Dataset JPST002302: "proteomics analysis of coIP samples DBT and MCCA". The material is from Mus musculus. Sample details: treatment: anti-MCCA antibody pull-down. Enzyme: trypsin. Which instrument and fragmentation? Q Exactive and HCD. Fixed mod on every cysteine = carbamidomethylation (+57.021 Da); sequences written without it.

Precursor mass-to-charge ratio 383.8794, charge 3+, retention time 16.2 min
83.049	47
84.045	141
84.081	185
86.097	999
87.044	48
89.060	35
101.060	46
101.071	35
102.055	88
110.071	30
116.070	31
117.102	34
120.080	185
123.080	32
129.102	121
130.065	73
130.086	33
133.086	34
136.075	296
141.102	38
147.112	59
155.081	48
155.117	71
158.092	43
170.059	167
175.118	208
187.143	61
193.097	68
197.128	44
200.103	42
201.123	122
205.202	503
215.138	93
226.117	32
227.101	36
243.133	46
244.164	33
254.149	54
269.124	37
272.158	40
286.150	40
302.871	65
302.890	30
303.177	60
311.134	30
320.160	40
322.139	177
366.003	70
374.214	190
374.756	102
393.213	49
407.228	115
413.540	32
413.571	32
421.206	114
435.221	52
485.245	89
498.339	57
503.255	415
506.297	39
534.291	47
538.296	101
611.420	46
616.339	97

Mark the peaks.
  175.12 y1
  303.18 y2
  374.21 y3
  503.26 y4
  616.34 y5
  215.14 b2
  272.16 b3
  435.22 b4
  534.29 b5
  158.09 y1-NH3
  286.15 y2-NH3
  485.25 y4-H2O
  197.13 b2-H2O
  254.15 b3-H2O
  187.14 a2
  244.16 a3
  407.23 a4
  506.30 a5
  200.10 internal AQ
  243.13 internal IE
  320.16 internal GYV
  322.14 internal TGY
  421.21 internal TGYV
  84.05 Imm-E-H2O
  86.10 Imm-L/I
  101.07 Imm-Q
  102.06 Imm-E
  136.08 Imm-Y

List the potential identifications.
#1 ITGYVIEAQR (99%)

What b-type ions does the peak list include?
b2, b3, b4 and b5.

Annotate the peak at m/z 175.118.
m/z 175.118 corresponds to y1, i.e. the last residue (R), charge 1+.

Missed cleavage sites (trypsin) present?
None.